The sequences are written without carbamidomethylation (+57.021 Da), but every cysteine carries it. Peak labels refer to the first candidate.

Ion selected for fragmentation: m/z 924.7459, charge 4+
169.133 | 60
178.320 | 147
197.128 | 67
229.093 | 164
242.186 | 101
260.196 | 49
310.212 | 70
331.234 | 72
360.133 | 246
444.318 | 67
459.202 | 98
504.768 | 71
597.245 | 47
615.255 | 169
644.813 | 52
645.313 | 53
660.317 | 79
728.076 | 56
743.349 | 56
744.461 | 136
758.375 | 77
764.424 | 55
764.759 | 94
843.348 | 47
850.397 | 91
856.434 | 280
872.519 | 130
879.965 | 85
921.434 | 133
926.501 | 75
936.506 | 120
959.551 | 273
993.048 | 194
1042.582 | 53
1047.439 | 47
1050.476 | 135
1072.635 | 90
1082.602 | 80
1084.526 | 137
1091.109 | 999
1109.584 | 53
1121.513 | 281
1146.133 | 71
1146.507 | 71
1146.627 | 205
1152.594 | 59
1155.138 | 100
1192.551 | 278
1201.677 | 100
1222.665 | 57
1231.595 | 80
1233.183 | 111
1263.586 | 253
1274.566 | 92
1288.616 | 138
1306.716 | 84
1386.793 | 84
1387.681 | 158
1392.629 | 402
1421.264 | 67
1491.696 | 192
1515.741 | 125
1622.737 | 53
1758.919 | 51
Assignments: 260.196 -> y2 +IK, 331.234 -> y3 +A, 444.318 -> y4 +L, 744.461 -> y8, 872.519 -> y10 +GA, 959.551 -> y11 +S, 1072.635 -> y12 +L, 1201.677 -> y13 +E, 1386.793 -> y15 +GK, 1758.919 -> y18 +DEQ, 879.965 -> y18²⁺, 936.506 -> y19²⁺ +L, 993.048 -> y20²⁺ +L, 1042.582 -> y21²⁺ +V, 1091.109 -> y22²⁺ +P, 1155.138 -> y23²⁺ +Q, 1233.183 -> y25²⁺ +GV, 1306.716 -> y26²⁺ +F, 242.186 -> b2 +IK, 856.434 -> b8, 1084.526 -> b10 +PM, 1231.595 -> b11 +F, 1288.616 -> b12 +G, 644.813 -> b12²⁺, 1387.681 -> b13 +V, 1515.741 -> b14 +Q, 758.375 -> b14²⁺, 1082.602 -> y22-NH3²⁺, 1146.133 -> y23-H2O²⁺, 1146.627 -> y23-NH3²⁺, 169.133 -> int. PV-CO, 197.128 -> int. PV, 310.212 -> int. PVL, 615.255 -> int. PGCATQ, 660.317 -> int. PMFGVQ, 645.313 -> b12²⁺ 13C
Candidate: IKPGCATQPMFGVQPVLLDEQGKELSGAGSGVLAIK
Certainty: low
Runners-up: IKPGCATQPMFGVQPVLLDEQGKEISGAGSGVLAIK (low)

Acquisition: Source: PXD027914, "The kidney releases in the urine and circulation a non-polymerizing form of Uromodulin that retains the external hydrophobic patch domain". Sample conditions: organism: Homo sapiens; method: Orbitrap Fusion Lumos, trypsin digest, EThcD. The peptides come from proteins digested with trypsin. Ion dissociation was performed by HCD.